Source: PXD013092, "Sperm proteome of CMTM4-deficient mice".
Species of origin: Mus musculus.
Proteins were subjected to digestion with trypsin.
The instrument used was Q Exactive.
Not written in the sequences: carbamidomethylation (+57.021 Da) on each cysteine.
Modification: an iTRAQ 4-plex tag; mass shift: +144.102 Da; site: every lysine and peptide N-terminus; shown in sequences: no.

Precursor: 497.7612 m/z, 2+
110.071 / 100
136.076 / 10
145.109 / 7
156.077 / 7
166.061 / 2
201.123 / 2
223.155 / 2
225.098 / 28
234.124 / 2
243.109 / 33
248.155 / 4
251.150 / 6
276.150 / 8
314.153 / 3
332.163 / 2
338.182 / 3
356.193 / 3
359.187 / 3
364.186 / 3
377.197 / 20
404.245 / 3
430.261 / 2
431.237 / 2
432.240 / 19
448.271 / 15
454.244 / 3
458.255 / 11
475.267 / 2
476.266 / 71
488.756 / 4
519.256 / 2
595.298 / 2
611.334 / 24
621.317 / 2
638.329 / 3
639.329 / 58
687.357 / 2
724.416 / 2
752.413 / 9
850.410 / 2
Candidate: MTVYLHS - 95%
Elemental formula: C42[13C]3H71N10[15N]O12S; Calculated mass: 993.5075 Da; Precursor mass error: +0.3 ppm; Cleavages seen: 5 of 6; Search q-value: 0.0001; Cleavage: one end was not made by the enzyme
Marked peaks:
mz,ion
243.109,y2
356.193,y3
519.256,y4
276.150,b1
377.197,b2
476.266,b3
639.329,b4
752.413,b5
225.098,y2-H2O
338.182,y3-H2O
359.187,b2-H2O
458.255,b3-H2O
621.317,b4-H2O
248.155,a1
448.271,a3
611.334,a4
724.416,a5
488.756,precursor-H2O²⁺
201.123,int(TV)
223.155,int(LH-CO)
251.150,int(LH)
364.186,int(TVY)
110.071,imm. H
136.076,imm. Y
145.109,cleaved tag